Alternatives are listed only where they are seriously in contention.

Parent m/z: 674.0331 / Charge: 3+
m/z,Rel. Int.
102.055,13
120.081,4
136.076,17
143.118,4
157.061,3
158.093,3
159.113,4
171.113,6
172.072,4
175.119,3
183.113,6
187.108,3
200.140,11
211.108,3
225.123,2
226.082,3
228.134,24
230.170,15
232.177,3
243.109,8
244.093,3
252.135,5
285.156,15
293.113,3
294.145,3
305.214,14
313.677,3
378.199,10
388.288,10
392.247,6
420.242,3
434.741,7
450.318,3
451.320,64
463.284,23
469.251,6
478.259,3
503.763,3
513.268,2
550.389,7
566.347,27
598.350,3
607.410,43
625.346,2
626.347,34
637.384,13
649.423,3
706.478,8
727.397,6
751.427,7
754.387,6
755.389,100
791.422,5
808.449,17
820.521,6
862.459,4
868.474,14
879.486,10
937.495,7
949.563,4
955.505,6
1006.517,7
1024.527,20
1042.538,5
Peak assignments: y1 451.320 | y2 566.347 | y3 637.384 | y4 751.427 | y5 808.449 | y6 879.486 | b1 392.247 | b2 463.284 | b3 626.347 | b4 755.389 | b5 868.474 | b6 955.505 | b7 1042.538 | y5-17 791.422 | y6-17 862.459 | b6-18 937.495 | b7-18 1024.527 | a3 598.350 | a4 727.397 | internal-VA-28 143.118 | internal-SV-28 159.113 | internal-VA 171.113 | internal-GN 172.072 | internal-SV 187.108 | internal-VAG 228.134 | internal-AGN 243.109 | internal-YE 293.113 | E immonium 102.055 | Y immonium 136.076 | tag ion 305.214
Peptide call: [TMTpro]-SAYELSSVAGNADK[TMTpro] (99%)
Monoisotopic mass: 2019.0770 Da
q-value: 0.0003
Order taken from the database: none

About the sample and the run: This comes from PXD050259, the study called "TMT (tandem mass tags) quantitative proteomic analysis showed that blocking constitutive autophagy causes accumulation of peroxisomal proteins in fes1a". Species sampled: Arabidopsis thaliana. The proteins were cleaved with trypsin. Precursors were fragmented using HCD; instrument: Q Exactive HF.